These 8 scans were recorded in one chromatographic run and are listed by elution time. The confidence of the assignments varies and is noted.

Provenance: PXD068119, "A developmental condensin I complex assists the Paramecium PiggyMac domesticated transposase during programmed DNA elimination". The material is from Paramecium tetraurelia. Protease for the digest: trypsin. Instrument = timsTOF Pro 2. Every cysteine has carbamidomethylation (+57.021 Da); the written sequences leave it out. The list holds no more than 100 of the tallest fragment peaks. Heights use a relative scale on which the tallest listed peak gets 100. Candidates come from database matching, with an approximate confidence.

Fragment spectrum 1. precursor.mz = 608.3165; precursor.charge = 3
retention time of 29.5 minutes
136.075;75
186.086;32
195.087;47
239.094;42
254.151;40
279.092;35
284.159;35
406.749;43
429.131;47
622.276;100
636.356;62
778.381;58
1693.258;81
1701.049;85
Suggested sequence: NAHDIYKVKSYEIN[+0.9840]K
Reliability: 0.20
Next best: N[+0.9840]AHDIYKVKSYEINK, probability 0.15; anything else, probability 0.65
Peaks accounted for for the first candidate:
186.086 → b_2
136.075 → imm(Y)

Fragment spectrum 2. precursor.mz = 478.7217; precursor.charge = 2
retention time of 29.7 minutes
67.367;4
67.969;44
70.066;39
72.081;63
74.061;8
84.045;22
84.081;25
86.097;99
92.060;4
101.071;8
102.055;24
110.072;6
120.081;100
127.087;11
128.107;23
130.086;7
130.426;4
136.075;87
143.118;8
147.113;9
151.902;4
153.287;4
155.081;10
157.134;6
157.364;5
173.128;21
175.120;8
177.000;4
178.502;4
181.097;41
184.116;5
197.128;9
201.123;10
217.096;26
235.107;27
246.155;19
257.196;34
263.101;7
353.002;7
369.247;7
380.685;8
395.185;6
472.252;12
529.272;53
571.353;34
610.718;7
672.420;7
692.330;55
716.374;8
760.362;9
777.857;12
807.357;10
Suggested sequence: FDYGPEAR with an M+2 precursor
Reliability: 0.99
Next best: -
Peaks accounted for:
175.120 → y_1
246.155 → y_2
472.252 → y_4
529.272 → y_5
692.330 → y_6
807.357 → y_7
263.101 → b_2
395.185 → y_7-H2O++
235.107 → a_2
70.066 → imm(P)
84.045 → imm(E-H2O)
102.055 → imm(E)
120.081 → imm(F)
136.075 → imm(Y)

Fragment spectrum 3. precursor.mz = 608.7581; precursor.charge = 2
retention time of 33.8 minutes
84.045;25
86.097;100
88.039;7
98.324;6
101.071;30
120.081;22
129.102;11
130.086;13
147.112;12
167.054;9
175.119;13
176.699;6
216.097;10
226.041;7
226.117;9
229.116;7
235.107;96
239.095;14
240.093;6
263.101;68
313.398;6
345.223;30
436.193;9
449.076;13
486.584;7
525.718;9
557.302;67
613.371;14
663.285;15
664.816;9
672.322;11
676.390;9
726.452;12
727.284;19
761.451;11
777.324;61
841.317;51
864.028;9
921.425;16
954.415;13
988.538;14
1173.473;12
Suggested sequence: DFLNQM[+31.9898]NM[+15.9949]R
Reliability: 0.90
Next best: -
Peaks accounted for:
175.119 → y_1
436.193 → y_3
727.284 → y_5
841.317 → y_6
954.415 → y_7
263.101 → b_2
663.285 → y_5-CH4SO
777.324 → y_6-CH4SO
88.039 → a_1
235.107 → a_2
84.045 → imm(Q-NH3)
86.097 → imm(L/I)
101.071 → imm(Q)
120.081 → imm(F)

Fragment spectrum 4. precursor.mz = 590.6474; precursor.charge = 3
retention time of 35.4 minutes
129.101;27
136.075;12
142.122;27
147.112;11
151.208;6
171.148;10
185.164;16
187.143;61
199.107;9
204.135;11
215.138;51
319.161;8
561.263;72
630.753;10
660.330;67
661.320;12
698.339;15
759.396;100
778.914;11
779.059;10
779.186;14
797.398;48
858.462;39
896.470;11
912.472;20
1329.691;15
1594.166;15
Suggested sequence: ITPEKDDLVVVNQN[+0.9840]GK
Reliability: 0.95
Next best: -
Peaks accounted for:
147.112 → y_1
204.135 → y_2
319.161 → y_3
561.263 → y_5
660.330 → y_6
759.396 → y_7
858.462 → y_8
1329.691 → y_12
215.138 → b_2
912.472 → b_8
129.101 → y_1-H2O
187.143 → a_2
199.107 → internal TP
698.339 → internal PEKDDL

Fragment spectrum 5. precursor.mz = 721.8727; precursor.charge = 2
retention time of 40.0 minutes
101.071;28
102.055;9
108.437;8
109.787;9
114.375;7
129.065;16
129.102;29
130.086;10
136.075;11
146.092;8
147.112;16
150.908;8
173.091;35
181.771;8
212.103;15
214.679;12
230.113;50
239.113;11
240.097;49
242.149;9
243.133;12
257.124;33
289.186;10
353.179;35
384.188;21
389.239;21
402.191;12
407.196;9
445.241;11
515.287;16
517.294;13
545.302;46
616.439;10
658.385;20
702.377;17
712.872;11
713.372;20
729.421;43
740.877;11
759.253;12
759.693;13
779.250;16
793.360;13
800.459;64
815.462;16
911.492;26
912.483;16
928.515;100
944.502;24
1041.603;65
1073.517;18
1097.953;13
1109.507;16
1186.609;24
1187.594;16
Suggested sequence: QQLEEINAQIEK
Reliability: 0.90
Next best: -
Peaks accounted for:
147.112 → y_1
389.239 → y_3
517.294 → y_4
702.377 → y_6
815.462 → y_7
944.502 → y_8
257.124 → b_2
129.102 → y_1-H2O
130.086 → y_1-NH3
239.113 → b_2-H2O
240.097 → b_2-NH3
353.179 → b_3-NH3
101.071 → a_1
712.872 → precursor-H2O++
713.372 → precursor-NH3++
102.055 → imm(E)

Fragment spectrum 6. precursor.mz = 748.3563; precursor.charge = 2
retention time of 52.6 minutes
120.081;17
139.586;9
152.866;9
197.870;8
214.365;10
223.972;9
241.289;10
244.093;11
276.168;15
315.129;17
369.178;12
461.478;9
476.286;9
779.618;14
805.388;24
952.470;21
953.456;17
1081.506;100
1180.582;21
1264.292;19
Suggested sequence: QDAVEFAEESTIR with an M+1 precursor
Reliability: 0.85
Next best: anything else, probability 0.15
Peaks accounted for:
476.286 → y_4
952.470 → y_8
1081.506 → y_9
1180.582 → y_10
244.093 → b_2
315.129 → b_3
120.081 → imm(F)

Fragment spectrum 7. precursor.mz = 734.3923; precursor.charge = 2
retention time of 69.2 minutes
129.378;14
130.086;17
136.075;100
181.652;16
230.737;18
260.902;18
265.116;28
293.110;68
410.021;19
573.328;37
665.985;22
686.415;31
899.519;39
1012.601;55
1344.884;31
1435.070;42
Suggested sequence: EYYLNVLGIQQK
Reliability: 0.85
Next best: anything else, probability 0.15
Peaks accounted for:
573.328 → y_5
686.415 → y_6
899.519 → y_8
1012.601 → y_9
293.110 → b_2
130.086 → y_1-NH3
265.116 → a_2
136.075 → imm(Y)

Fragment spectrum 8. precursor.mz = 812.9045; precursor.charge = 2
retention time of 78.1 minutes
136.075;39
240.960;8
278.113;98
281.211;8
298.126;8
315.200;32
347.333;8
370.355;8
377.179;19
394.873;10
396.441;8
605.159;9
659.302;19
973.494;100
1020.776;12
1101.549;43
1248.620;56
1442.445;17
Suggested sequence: YNVFGAPFEGLDPAK
Reliability: 0.90
Next best: -
Peaks accounted for:
315.200 → y_3
973.494 → y_9
1101.549 → y_11
1248.620 → y_12
278.113 → b_2
377.179 → b_3
659.302 → internal PFEGLD
136.075 → imm(Y)